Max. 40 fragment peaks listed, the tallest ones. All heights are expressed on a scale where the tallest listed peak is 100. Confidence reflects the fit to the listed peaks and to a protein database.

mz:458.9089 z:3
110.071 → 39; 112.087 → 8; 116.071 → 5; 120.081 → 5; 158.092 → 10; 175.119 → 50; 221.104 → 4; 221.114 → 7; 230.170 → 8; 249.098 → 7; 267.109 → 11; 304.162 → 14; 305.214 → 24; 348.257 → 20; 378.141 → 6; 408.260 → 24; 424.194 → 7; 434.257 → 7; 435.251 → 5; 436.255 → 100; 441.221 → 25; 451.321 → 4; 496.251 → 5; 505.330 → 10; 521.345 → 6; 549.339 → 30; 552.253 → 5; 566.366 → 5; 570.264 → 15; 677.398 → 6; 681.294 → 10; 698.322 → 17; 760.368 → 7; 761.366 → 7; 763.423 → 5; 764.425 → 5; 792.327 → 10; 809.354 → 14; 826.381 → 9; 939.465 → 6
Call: (+304.21)-MIQQEHER
Reliability: secure
Theoretical neutral mass: 1373.7046 Da | Error: +0.2 ppm | Explained intensity: 79% | Protein match: CLK4-associating serine/arginine rich protein (CLASRP, Q8N2M8) | Residues: 601-608 | Precursor neutral mass: 1373.705 Da | Residues the ladder does not order: none
Peaks accounted for:
110.071 → 39 (imm. H); 112.087 → 8 (imm. R-NH3); 116.071 → 5 (unknown); 120.081 → 5 (unknown); 158.092 → 10 (y1-NH3); 175.119 → 50 (y1); 221.104 → 4 (unknown); 221.114 → 7 (y3 2+); 230.170 → 8 (unknown); 249.098 → 7 (int. EH-H2O); 267.109 → 11 (int. EH); 304.162 → 14 (y2); 305.214 → 24 (cleaved tag); 348.257 → 20 (unknown); 378.141 → 6 (unknown); 408.260 → 24 (a1); 424.194 → 7 (y3-NH3); 434.257 → 7 (unknown); 435.251 → 5 (unknown); 436.255 → 100 (b1); 441.221 → 25 (y3); 451.321 → 4 (unknown); 496.251 → 5 (unknown); 505.330 → 10 (unknown); 521.345 → 6 (a2); 549.339 → 30 (b2); 552.253 → 5 (y4-H2O); 566.366 → 5 (unknown); 570.264 → 15 (y4); 677.398 → 6 (b3); 681.294 → 10 (y5-NH3); 698.322 → 17 (y5); 760.368 → 7 (unknown); 761.366 → 7 (unknown); 763.423 → 5 (unknown); 764.425 → 5 (unknown); 792.327 → 10 (unknown); 809.354 → 14 (y6-NH3); 826.381 → 9 (y6); 939.465 → 6 (y7)

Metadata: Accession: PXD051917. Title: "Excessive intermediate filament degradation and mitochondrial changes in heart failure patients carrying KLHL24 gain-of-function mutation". Taxonomy: Homo sapiens. The protease used was trypsin. How were the spectra acquired? On Orbitrap Exploris 480, using HCD.